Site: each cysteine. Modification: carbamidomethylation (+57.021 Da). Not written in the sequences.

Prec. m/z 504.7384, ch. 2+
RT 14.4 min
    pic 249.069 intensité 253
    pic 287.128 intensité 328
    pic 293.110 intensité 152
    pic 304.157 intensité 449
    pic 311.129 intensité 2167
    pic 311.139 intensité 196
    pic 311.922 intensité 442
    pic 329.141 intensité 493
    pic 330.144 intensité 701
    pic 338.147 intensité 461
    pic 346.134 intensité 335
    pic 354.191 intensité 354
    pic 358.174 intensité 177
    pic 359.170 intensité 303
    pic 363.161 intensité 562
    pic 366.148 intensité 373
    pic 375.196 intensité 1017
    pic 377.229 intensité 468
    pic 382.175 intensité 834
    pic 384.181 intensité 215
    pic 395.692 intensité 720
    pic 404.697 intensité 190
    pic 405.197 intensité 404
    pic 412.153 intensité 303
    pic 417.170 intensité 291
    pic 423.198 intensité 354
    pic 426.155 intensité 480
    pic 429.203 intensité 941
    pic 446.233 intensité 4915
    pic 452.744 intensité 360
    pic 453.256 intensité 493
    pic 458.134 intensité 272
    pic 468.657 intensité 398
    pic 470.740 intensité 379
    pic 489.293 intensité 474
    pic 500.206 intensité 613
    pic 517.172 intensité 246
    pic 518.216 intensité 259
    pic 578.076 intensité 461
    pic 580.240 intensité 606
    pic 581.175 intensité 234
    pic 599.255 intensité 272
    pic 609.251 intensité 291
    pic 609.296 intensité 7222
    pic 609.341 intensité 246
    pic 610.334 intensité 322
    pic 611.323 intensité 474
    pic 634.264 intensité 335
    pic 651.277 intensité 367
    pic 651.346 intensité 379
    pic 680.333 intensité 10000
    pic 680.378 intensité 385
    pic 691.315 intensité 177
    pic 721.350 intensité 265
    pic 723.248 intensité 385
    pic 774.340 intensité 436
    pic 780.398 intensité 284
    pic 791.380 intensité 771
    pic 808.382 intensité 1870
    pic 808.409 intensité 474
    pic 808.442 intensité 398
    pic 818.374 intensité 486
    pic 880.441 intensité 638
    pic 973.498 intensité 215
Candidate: EAQAYAAER, firm, 99%
Elemental formula: C42H65N13O16 | Error: -4.9 ppm | Bond coverage: 6 of 8 | Species: Caulobacter vibrioides | Neutral mass: 1007.462 Da | Residues whose order the peaks leave open: E1-A2, E8-R9
Identified fragments: y6 at 680.333, y5 at 609.296, y4 at 446.233, y7 at 808.382, y3 at 375.196, y4-NH3 at 429.203, b4-H2O at 382.175, y7-NH3 at 791.380, y7-H2O 2+ at 395.692, QAY internal at 363.161, b3 at 329.141, y2 at 304.157, y2-NH3 at 287.128, b3-H2O at 311.139, y7 2+ at 404.697, y3-NH3 at 358.174

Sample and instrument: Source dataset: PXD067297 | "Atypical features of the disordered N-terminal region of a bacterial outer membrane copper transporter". Species: Caulobacter vibrioides NA1000. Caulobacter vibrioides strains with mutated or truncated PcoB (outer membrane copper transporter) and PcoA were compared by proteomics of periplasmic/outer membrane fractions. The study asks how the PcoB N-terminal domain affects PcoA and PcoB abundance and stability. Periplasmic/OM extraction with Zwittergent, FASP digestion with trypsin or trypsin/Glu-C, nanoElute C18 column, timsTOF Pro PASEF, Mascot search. Conditions of this sample: strain: NA1000; medium: PYE. The digestion used trypsin. The instrument in this experiment was timsTOF Pro.